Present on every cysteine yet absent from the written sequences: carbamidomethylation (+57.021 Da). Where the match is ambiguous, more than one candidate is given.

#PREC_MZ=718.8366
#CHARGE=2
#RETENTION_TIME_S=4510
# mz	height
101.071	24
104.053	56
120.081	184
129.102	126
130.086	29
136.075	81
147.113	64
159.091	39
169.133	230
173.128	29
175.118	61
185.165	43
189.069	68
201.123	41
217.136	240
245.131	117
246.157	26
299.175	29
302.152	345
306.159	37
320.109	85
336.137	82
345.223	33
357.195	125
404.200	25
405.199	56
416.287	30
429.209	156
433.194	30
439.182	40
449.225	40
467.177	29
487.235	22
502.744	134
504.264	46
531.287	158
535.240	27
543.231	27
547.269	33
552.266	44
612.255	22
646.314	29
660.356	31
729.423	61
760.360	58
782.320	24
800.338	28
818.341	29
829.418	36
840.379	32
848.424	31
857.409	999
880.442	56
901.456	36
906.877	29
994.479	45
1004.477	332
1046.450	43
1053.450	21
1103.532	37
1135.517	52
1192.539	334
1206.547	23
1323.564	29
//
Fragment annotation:
mz,ion
104.053,imm(M)
120.081,imm(F)
175.118,y1
189.069,int MG
217.136,a2
245.131,b2
246.157,y2
302.152,b3
320.109,int MGM
336.137,int GMF
345.223,y3
405.199,a4
429.209,y8 2+
433.194,b4
467.177,int MGMF
502.744,y9 2+
531.287,y5
646.314,y6
760.360,y7
840.379,y8-NH3
857.409,y8
1004.477,y9
1135.517,y10
1192.539,y11
Candidate: LMGMFPNDGEVAR
Probability: 99%
Alternative assignments: none in contention
Precursor mass error: -0.1 ppm
Matched intensity: 67%
From protein: NADH-ubiquinone oxidoreductase 21kDa subunit N-terminal domain-containing protein (MARPO_0008s0024, A0A2R6XMI3)
Residues whose order the peaks leave open: L1-M2, G9-E10

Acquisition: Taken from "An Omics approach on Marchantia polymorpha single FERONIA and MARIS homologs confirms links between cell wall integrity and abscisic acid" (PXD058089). The sample was prepared from Marchantia polymorpha. Sample details: run type: fraction series; material: thallus with rhizoids; pooled conditions: Tak-1, Tak-2, Mpfer-1, Mpmri-1; extract: strong cation exchange fractionation; fraction: SCX fraction 8. Peptides were generated by digestion with trypsin. Peptides were fragmented with HCD and the spectra were recorded on Q Exactive Plus.